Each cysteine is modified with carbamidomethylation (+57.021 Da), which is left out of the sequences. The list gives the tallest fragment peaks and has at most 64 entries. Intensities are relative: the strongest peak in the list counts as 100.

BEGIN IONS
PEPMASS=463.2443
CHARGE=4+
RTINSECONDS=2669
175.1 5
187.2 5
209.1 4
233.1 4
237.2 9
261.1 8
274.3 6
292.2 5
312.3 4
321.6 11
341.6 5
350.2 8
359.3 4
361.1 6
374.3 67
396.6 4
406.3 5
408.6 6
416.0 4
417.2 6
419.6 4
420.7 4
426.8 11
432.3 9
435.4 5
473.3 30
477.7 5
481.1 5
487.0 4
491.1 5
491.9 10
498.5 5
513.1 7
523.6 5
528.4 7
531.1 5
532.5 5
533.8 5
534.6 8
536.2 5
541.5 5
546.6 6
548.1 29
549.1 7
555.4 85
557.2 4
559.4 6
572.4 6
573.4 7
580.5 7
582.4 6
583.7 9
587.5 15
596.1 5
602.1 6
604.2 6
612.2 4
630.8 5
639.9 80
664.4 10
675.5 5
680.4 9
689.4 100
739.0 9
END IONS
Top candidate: GEAKDEEKYIDVVINK
Match confidence: 0.45
Next best: GEGKEEEKYIDVVINK (confidence 0.45)
More than one peptide fits the precursor and some of the fragments.
Explained peaks for the leading candidate: {"b2": 187.2, "y4 2+": 237.2, "y2": 261.1, "y3": 374.3, "y4": 473.3, "y14 3+ or y5-NH3": 555.4, "y5": 572.4, "b11 2+": 639.9, "b12-H2O 2+": 680.4, "b12 2+": 689.4, "b13 2+": 739.0}

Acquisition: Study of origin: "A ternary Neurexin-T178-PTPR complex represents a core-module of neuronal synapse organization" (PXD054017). The study covers Mus musculus and Rattus norvegicus. Sample details: material: brain membrane fraction; treatment: affinity purification with anti-GBRG2; method: Orbitrap Elite, CID top10. The digest was prepared with trypsin. MS2 resolution: low (0.5 m/z tolerance).